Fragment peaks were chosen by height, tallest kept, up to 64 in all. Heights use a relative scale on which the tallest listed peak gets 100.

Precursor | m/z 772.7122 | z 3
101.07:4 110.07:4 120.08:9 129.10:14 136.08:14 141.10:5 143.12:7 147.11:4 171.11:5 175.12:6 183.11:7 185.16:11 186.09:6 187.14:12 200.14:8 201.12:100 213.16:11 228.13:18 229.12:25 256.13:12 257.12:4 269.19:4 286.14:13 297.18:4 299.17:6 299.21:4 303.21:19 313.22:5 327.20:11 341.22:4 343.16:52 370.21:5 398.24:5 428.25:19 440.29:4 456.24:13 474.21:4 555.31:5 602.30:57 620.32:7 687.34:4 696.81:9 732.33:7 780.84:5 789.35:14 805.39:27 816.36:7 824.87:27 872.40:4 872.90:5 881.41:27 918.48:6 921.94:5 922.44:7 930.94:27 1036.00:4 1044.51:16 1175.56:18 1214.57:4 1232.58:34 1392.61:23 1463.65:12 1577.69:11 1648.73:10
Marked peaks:
imm Q: 101.07
y1-H2O: 129.10
LG-CO internal: 143.12
y1: 147.11
LG internal: 171.11
IV-CO internal: 185.16
AN internal: 186.09
a2: 201.12
IV internal: 213.16
LGG internal: 228.13
b2: 229.12
ANA internal: 257.12
b3: 286.14
LAN internal: 299.17
y2: 303.21
GGIV internal: 327.20
LGGI internal: 341.22
b4: 343.16
LANA internal: 370.21
VLAN internal: 398.24
a5: 428.25
b5: 456.24
W[Oxidation]DR internal: 474.21
b6: 555.31
y4-H2O: 602.30
y4: 620.32
y11^2+: 696.81
y12^2+: 732.33
y13-NH3^2+: 780.84
y13^2+: 789.35
y6: 805.39
y14-NH3^2+: 816.36
y14^2+: 824.87
y15-H2O^2+: 872.40
y15-NH3^2+: 872.90
y15^2+: 881.41
y7: 918.48
y16-H2O^2+: 921.94
y16-NH3^2+: 922.44
y16^2+: 930.94
y19-NH3^2+: 1036.00
y19^2+: 1044.51
y9: 1175.56
y10-H2O: 1214.57
y10: 1232.58
y11: 1392.61
y12: 1463.65
y13: 1577.69
y14: 1648.73
Leading candidate: DLGGIVLANAC[Carbamidomethyl]GPC[Carbamidomethyl]IGQW[Oxidation]DRK
Assignment confidence: 0.75
Measured neutral mass: 2315.115 Da

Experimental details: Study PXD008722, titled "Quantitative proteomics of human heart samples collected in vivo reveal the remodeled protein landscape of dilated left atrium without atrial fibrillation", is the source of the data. Taxon: Homo sapiens. The sample: material: right atrium biopsy; clinical group: mitral valve regurgitation; fraction: 5. Cleavage enzyme: trypsin. Fragment spectra were generated by HCD and measured on Q Exactive.